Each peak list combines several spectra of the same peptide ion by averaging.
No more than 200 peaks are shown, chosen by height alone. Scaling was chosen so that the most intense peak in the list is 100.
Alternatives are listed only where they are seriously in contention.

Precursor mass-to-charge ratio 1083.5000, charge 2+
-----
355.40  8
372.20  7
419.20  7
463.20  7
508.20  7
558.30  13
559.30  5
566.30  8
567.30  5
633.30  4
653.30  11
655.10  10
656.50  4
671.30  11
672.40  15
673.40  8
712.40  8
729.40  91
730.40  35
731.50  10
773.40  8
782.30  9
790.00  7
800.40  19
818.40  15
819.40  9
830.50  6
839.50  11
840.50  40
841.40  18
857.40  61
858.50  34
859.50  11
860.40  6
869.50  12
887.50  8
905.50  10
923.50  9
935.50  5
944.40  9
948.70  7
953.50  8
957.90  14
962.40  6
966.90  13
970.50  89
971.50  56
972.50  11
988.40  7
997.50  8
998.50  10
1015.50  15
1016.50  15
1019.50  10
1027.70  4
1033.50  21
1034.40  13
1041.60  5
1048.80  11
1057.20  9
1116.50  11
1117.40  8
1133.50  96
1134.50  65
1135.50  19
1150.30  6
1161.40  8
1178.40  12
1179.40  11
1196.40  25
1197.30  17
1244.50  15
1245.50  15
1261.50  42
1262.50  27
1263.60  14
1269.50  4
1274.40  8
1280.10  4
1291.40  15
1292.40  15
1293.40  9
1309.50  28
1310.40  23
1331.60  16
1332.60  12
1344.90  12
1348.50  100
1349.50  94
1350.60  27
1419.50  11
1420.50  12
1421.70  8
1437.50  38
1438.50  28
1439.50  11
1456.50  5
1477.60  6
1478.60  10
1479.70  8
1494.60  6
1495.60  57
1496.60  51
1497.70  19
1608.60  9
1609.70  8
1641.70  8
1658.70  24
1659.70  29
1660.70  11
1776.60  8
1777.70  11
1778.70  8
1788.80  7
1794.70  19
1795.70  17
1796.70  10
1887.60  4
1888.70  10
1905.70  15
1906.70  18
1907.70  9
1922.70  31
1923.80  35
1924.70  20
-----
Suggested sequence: YASGEYFSQYLQGNWQPK (confidence 99%)
PTMs: none
Monoisotopic mass: 2164.9854 Da
Bonds covered: 12 of 17
Protein match: Ribonucleoside-diphosphate reductase 2 subunit alpha (nrdE, P39452)
Organism: Escherichia coli
Order not shown by the fragments: Y1-E5, P17-K18
Peak labels: 372.20 [y3], 558.30 [y4], 672.40 [y5], 729.40 [y6], 857.40 [y7], 970.50 [y8], 1133.50 [y9], 1261.50 [y10], 1348.50 [y11], 1495.60 [y12], 1658.70 [y13], 508.20 [b5], 671.30 [b6], 1196.40 [b10], 1309.50 [b11], 1437.50 [b12], 1494.60 [b13], 1608.60 [b14], 1794.70 [b15], 1922.70 [b16], 712.40 [y6-NH3], 953.50 [y8-NH3], 1116.50 [y9-NH3], 1244.50 [y10-NH3], 1331.60 [y11-NH3], 1478.60 [y12-NH3], 1641.70 [y13-NH3], 1178.40 [b10-H2O], 1291.40 [b11-H2O], 1419.50 [b12-H2O], 1420.50 [b12-NH3], 1776.60 [b15-H2O], 1777.70 [b15-NH3], 1905.70 [b16-NH3], 559.30 [y4 isotope], 673.40 [y5 isotope], 730.40 [y6 isotope], 858.50 [y7 isotope], 971.50 [y8 isotope], 1117.40 [y9-NH3 isotope], 1134.50 [y9 isotope], 1197.30 [b10 isotope], 1262.50 [y10 isotope], 1292.40 [b11-H2O isotope], 1310.40 [b11 isotope], 1332.60 [y11-NH3 isotope], 1349.50 [y11 isotope], 1421.70 [b12-NH3 isotope], 1438.50 [b12 isotope], 1479.70 [y12-NH3 isotope], 1496.60 [y12 isotope], 1609.70 [b14 isotope], 1659.70 [y13 isotope], 1778.70 [b15-NH3 isotope], 1795.70 [b15 isotope], 1906.70 [b16-NH3 isotope], 1923.80 [b16 isotope]

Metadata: Sampled organism(s): Escherichia coli. These are CID spectra. Expect fragment mass errors of up to 0.5 m/z.